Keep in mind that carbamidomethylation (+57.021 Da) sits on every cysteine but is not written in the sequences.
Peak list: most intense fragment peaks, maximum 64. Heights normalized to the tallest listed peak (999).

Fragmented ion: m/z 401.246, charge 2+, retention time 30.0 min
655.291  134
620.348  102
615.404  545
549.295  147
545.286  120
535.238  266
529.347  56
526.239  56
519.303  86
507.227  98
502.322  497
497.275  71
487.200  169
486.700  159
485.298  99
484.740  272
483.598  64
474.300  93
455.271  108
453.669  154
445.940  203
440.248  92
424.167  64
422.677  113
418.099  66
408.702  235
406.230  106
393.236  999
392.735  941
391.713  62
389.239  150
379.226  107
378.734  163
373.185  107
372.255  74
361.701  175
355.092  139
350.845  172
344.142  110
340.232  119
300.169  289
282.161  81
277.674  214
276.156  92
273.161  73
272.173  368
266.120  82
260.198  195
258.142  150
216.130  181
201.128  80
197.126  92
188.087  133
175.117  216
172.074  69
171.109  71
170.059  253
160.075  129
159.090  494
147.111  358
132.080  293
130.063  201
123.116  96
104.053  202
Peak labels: y1 = 147.111, b2 = 172.074, y2-H2O = 258.142, a3 = 272.173, y2 = 276.156, b3-H2O = 282.161, b3 = 300.169, y3 = 389.239, p-NH3^2 = 392.735, y4-NH3 = 485.298, y4 = 502.322
Rank 1: GNKLLEK
Assignment confidence: confident, 98%
Mods: none
Molecular formula: C35H64N10O11
Bonds covered: 5 of 6
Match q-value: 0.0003

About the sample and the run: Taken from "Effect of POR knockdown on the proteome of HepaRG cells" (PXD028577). organism=Homo sapiens. Protease: trypsin. Tandem mass spectra were obtained on 6550 iFunnel Q-TOF LC/MS.